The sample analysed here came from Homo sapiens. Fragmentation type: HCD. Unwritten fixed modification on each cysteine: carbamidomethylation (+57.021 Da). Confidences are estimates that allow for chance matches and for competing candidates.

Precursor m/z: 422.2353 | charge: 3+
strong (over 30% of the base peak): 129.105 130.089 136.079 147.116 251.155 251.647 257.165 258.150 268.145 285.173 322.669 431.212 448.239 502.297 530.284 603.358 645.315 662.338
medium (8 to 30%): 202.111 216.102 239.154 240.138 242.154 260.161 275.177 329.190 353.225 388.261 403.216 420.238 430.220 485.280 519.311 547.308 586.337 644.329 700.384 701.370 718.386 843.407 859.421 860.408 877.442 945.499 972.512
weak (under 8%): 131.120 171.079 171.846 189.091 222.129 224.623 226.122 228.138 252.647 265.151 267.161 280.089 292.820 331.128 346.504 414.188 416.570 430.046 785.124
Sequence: [+43.0058]-LKYVDTNLQK
P(correct): 90%
Elemental formula: C56H93N15O18; Calculated mass: 1263.6823 Da; Mass error: +1.4 ppm; Bond coverage: 6 of 9; Order not shown by the fragments: L1-V4
Peaks accounted for: 258.150 is y(2)-17, 645.315 is b(5)-17, 662.338 is b(5), 129.105 is a(1), 502.297 is y(4), 136.079 is Y immonium, 322.669 is b(5)-18^2, 257.165 is y(2)-18, 147.116 is y(1), 130.089 is y(1)-17, 603.358 is y(5), 388.261 is y(3), 860.408 is b(7)-17, 718.386 is y(6), 644.329 is b(5)-18, 275.177 is y(2), 485.280 is y(4)-17, 859.421 is b(7)-18, 430.220 is b(7)-18^2, 972.512 is b(8)-18, 877.442 is b(7), 416.570 is parent-17^3, 331.128 is int DTN